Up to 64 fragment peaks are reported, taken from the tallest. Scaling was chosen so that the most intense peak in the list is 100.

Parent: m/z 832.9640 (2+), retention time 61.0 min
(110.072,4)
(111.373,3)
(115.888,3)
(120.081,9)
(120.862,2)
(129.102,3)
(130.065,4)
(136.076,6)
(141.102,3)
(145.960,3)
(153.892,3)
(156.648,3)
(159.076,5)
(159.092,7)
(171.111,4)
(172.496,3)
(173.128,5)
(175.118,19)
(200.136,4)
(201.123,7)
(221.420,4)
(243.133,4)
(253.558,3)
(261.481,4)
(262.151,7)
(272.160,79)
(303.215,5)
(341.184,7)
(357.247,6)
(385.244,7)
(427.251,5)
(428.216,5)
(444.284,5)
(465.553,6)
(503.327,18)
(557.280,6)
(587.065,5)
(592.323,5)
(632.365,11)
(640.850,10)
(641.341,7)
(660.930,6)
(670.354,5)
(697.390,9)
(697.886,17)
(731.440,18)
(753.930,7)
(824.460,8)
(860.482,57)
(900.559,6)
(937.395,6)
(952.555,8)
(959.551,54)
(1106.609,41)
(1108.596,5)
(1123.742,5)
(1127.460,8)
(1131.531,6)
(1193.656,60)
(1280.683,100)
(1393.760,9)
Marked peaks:
175.12 → y1 +R
303.22 → y2 +K
503.33 → y4 +SI
632.37 → y5 +E
731.44 → y6 +V
860.48 → y7 +E
959.55 → y8 +V
1106.61 → y9 +F
1193.66 → y10 +S
1280.68 → y11 +S
640.85 → y11^2
1393.76 → y12 +L
697.39 → y12^2
753.93 → y13^2 +L
159.08 → b2 +TG
272.16 → b3 +L
385.24 → b4 +L
357.25 → a4
824.46 → parent-NH3^2
171.11 → internal GL
173.13 → internal LS-CO
201.12 → internal LS
120.08 → imm. F
Top candidate: TGLLSSFVEVESIKR
Chance of being right: 0.99
Molecular formula: C74H125N19O24 | Matched intensity: 74% | Protein: E3 ubiquitin-protein ligase UBR4 (UBR4, Q5T4S7) | Position in protein: 4242-4256 | Species: Homo sapiens | Observed mass: 1663.913 Da | Residues the ladder does not order: T1-G2, S12-I13

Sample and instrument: Organism of origin: Homo sapiens. Fragmentation method: HCD.